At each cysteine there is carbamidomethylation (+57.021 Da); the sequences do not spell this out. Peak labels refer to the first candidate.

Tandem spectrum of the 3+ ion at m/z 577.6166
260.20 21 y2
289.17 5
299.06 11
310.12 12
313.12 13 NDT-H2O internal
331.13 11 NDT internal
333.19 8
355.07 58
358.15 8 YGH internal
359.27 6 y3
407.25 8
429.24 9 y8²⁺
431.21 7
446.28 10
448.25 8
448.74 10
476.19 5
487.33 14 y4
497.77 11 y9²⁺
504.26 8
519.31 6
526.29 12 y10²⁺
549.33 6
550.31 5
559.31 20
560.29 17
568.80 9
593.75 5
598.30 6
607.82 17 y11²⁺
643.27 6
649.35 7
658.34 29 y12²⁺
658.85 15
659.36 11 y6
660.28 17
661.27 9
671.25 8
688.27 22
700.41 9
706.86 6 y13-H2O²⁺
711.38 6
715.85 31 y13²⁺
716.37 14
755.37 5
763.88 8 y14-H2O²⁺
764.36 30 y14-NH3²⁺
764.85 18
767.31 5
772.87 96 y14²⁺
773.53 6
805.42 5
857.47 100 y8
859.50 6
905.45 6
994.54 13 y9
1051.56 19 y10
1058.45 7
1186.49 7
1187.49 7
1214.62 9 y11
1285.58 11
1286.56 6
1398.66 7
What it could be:
  SVNDTYGHPTGDQVLK, very strong
Modified residues: none | Calculated monoisotopic mass: 1729.8271 Da | Precursor mass error: +0.5 ppm | Bonds covered: 11 of 15 | Precursor neutral mass: 1729.828 Da | Stretches of unproven order: S1-V2, P9-T10, G11-D12, L15-K16

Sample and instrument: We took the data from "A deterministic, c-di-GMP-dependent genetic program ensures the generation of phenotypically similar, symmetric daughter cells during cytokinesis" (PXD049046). The sample is from Myxococcus xanthus. Cells with biotin 100 µM and cephalexin 35 µg/ml for 4 h; RIPA lysis, streptavidin bead enrichment, on-bead trypsin digest, C18 desalting; nanoLC C18 40 min gradient, Orbitrap Exploris 480, data-dependent acquisition. Conditions of this sample: material: cells; treatment: biotin 100 µM and cephalexin 35 µg/ml; time: 4 h; medium: 1% CTT liquid medium; extract: streptavidin enrichment of biotinylated proteins, on-bead tryptic digest. Proteins were subjected to digestion with trypsin. Fragmentation: HCD; instrument: Orbitrap Exploris 480.